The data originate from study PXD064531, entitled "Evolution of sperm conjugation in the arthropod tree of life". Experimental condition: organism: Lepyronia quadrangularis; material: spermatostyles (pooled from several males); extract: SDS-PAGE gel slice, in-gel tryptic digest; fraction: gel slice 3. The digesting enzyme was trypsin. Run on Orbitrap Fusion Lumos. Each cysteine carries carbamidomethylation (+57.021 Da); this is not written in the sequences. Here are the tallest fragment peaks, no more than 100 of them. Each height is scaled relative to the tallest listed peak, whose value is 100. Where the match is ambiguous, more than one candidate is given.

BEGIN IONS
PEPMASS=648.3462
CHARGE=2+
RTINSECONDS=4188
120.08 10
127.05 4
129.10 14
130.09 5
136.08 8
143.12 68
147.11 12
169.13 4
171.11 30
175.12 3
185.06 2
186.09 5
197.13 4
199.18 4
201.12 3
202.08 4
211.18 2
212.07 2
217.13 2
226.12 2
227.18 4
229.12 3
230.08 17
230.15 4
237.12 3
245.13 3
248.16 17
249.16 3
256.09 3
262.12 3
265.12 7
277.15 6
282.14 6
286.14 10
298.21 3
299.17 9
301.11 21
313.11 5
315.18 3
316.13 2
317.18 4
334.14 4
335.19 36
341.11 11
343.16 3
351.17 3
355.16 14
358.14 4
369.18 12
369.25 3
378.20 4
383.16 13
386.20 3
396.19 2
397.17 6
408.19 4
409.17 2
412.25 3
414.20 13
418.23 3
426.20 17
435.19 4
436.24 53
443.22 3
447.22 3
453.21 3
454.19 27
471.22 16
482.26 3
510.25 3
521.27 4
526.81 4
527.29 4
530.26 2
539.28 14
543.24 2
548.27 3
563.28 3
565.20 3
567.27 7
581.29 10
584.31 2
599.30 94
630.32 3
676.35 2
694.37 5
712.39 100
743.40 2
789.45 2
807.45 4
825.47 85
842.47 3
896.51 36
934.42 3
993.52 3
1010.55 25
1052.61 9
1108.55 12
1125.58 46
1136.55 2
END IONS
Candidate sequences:
1) GLDNALIYTSTK: 99%
Share of listed intensity explained: 79%
Backbone bonds with an ion: 10 of 11
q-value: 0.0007
Order not shown by the fragments: G1-L2
Peak assignments: [(712.39, "y6"), (599.30, "y5"), (825.47, "y7"), (143.12, "a2"), (436.24, "y4"), (1125.58, "y10"), (335.19, "y3"), (896.51, "y8"), (171.11, "b2"), (454.19, "b5-17"), (1010.55, "y9"), (301.11, "int. DNA"), (230.08, "int. DN"), (248.16, "y2"), (471.22, "b5"), (129.10, "y1-18"), (383.16, "b4-17"), (414.20, "int. LDNA"), (147.11, "y1"), (1108.55, "y10-17"), (581.29, "y5-18"), (286.14, "b3"), (299.17, "int. NAL"), (136.08, "imm(Y)"), (265.12, "int. YT"), (567.27, "b6-17"), (277.15, "int. IY"), (186.09, "int. NA"), (694.37, "y6-18"), (130.09, "y1-17"), (378.20, "int. IYT"), (227.18, "int. LI"), (807.45, "y7-18"), (199.18, "int. LI-28"), (230.15, "y2-18"), (317.18, "y3-18"), (202.08, "int. DN-28"), (418.23, "y4-18"), (201.12, "int. LD-28"), (237.12, "int. YT-28"), (229.12, "int. LD"), (249.16, "int. IY-28"), (993.52, "y9-17"), (412.25, "int. NALI"), (298.21, "int. ALI"), (453.21, "b5-18"), (443.22, "a5"), (343.16, "int. LDN")]